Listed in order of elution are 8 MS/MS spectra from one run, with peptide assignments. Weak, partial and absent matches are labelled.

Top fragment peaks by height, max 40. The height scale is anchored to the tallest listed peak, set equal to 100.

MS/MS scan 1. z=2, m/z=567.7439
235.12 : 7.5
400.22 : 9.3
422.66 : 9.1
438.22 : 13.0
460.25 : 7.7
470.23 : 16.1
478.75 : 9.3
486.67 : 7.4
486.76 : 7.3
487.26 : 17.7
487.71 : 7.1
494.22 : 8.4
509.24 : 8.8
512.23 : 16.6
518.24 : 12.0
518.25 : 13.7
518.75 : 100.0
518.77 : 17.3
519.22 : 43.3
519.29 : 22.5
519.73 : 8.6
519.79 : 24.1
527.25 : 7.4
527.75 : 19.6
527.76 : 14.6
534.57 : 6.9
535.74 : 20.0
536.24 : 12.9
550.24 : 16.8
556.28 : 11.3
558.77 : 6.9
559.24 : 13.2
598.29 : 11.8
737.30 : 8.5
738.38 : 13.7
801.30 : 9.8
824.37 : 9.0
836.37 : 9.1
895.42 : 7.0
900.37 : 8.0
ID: PHVM(ox)S(ph)PTNR - 98%
Theoretical neutral mass: 1133.4689 Da
Source protein: Arginine-glutamic acid dipeptide repeats protein (RERE, Q9P2R6)
Peak identities:
precursor-98(2+)	518.75
y8(2+)	519.22
precursor-64(2+)	535.74
y4	487.26
b5-98	550.24
y8-98(2+)	470.23
y5-98	556.28
y6	801.30
y7-64	836.37
y6-64	737.30
y7	900.37
b2	235.12

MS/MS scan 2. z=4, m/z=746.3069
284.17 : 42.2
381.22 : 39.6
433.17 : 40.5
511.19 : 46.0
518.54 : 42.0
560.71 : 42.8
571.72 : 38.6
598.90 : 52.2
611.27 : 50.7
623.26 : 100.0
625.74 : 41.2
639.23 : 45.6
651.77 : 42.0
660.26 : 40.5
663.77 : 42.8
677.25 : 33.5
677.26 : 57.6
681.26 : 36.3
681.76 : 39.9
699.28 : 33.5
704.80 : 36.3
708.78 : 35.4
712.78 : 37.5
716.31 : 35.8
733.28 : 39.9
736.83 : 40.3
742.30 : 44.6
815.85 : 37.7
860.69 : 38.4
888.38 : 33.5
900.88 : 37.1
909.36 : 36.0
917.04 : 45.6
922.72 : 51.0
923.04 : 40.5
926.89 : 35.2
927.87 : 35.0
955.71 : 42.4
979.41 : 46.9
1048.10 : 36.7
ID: TDNAGDQHGGGGGGGGGAGAAGGGGGGENYDDPHK at M+1 - 30%; else TDN(deam)AGDQHGGGGGGGGGAGAAGGGGGGENYDDPHK - 20%
Peak identities (first sequence):
y12(2+)	623.26
y5	611.27
y16-18(2+)	742.30
y2	284.17
y13(2+)	651.77
y3	381.22
y31(3+)	860.69
y21(2+)	900.88
y7	888.38

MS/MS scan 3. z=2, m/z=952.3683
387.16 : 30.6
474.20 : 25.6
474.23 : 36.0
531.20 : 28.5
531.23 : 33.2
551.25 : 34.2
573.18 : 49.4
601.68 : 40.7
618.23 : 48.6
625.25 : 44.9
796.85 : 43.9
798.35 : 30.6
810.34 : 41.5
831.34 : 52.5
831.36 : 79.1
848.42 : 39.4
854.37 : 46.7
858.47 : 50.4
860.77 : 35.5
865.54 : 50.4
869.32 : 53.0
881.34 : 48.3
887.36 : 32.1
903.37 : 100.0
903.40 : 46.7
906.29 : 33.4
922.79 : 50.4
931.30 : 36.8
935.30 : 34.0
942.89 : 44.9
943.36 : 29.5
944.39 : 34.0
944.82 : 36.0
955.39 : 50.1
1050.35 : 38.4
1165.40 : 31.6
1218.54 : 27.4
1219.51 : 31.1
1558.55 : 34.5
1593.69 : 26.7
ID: SGSPYGGGY(ph)GSGGGSGGYGSR - 35%; else SGSPY(ph)GGGYGSGGGSGGYGSR - 10%; else SGS(ph)PYGGGYGSGGGSGGYGSR - 5%
Peak identities (first sequence):
precursor-98(2+)	903.37
y10	854.37
b11	1050.35
y17-17	1558.55
b9	906.29
b6-18	531.23
precursor-18(2+)	943.36
b5-18	474.20

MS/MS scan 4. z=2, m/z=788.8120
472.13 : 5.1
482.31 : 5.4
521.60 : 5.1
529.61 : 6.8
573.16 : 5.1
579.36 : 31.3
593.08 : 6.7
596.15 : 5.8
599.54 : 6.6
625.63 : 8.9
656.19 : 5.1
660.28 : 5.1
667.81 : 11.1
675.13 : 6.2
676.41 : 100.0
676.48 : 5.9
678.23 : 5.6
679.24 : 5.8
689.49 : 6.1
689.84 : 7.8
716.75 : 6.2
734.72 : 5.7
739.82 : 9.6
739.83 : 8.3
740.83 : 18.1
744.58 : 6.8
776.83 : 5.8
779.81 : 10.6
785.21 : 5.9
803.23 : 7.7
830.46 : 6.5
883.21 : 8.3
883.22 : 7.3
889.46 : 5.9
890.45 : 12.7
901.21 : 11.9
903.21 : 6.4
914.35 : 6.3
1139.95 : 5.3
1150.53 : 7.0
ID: SGDS(ph)DDDEPPPLPR - 50%; else S(ph)GDSDDDEPPPLPR - 30%
Peak identities (first sequence):
y6	676.41
y5	579.36
b8	901.21
precursor-18(2+)	779.81
precursor-98(2+)	739.83
b8-18	883.21
b8-98	803.23
y10	1150.53
y4	482.31

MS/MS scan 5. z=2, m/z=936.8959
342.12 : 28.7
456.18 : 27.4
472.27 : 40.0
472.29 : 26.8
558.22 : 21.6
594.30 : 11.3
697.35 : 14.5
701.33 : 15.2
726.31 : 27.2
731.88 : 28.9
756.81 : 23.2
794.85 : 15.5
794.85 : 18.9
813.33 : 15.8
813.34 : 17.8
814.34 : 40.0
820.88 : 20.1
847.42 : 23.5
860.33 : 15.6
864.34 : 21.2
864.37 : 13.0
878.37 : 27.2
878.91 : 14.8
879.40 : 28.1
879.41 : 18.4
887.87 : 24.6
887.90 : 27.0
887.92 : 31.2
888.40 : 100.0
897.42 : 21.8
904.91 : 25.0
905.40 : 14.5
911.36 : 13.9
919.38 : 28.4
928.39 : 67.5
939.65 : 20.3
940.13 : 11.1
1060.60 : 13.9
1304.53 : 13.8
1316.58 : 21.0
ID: M(ox)HGGTGFAGIDSSS(ph)PEVK - 45%
Peak identities:
precursor-17(2+)	928.39
y4	472.27
b3	342.12
y6	726.31
precursor-98(2+)	887.90
y12	1316.58
y7	813.34
y16(2+)	794.85

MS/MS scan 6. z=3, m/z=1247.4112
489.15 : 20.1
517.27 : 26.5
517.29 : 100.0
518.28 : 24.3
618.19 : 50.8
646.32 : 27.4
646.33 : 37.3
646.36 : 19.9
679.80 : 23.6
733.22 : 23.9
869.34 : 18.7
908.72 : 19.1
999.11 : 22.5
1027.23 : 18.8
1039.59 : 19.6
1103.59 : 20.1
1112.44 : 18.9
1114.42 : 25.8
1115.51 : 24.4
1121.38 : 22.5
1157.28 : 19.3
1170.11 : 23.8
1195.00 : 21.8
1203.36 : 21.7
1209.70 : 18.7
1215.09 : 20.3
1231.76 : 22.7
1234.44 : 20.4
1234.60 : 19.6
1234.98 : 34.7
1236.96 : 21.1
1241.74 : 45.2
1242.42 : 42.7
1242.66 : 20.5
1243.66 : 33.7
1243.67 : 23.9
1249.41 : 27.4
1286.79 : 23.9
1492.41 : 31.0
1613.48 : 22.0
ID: DEEEDDDS(ph)EEDEEDDEDEDEDEDEIEPAAMK - 60%
Peak identities:
y5	517.29
b5	618.19
precursor-17(3+)	1241.74
y6	646.33
y10-17	1115.51
b6	733.22
y12-18(2+)	679.80
y21(2+)	1234.44
int. EEDD	489.15

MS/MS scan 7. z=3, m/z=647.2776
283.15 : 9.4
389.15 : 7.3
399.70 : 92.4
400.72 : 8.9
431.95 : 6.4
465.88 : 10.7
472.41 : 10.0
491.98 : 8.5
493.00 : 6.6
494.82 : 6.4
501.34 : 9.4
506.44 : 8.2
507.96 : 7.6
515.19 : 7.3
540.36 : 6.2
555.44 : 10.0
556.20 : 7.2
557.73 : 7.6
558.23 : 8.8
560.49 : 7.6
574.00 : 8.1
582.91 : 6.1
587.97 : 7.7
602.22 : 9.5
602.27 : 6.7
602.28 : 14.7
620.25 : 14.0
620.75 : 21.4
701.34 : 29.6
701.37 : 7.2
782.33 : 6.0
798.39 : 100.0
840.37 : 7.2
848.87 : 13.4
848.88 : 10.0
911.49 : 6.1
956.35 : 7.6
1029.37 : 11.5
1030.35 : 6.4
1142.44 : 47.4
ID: GWDSSHEDDLPVY(ph)LAR - 90%
Theoretical neutral mass: 1938.8149 Da
Source protein: Isoform LCRMP-4 of Dihydropyrimidinase-related protein 3 (DPYSL3, Q14195-2)
Peak identities:
y6	798.39
y6(2+)	399.70
b10	1142.44
y5	701.34
b11(2+)+i	620.75
b11(2+)	620.25
y14(2+)	848.87
b9	1029.37
b9(2+)	515.19
y14-17(2+)	840.37
y4	602.27
y7	911.49
y13-18(2+)	782.33

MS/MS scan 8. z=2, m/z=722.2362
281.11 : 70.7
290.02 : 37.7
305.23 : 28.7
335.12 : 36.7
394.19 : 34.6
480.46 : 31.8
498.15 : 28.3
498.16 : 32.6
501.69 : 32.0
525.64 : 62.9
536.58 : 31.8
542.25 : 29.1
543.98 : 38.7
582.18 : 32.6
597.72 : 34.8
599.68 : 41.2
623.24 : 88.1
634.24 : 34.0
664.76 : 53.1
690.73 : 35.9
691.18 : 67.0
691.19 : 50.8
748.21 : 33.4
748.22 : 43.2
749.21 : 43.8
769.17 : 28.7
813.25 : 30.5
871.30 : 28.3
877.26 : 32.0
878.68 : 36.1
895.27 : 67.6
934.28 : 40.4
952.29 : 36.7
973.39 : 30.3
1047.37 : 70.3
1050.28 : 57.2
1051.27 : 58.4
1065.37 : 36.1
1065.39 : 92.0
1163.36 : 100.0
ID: ES(ph)DDDM(ox)GFGLFD - 90%
Theoretical neutral mass: 1442.4585 Da
Peak identities:
b10	1163.36
b10-98	1065.39
y2	281.11
b8-98	895.27
b9+i	1051.27
b9	1050.28
b6-98	691.19
b9-98	952.29
y3	394.19
b7-98	748.21

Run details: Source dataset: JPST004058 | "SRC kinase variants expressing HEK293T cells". Sampled organism(s): Homo sapiens. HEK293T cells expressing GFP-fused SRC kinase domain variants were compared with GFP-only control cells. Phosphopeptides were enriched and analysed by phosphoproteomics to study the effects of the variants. Sample details: strain: HEK293T; material: cell lysate; extract: TiO2 phosphopeptide enrichment. Proteins were digested with trypsin.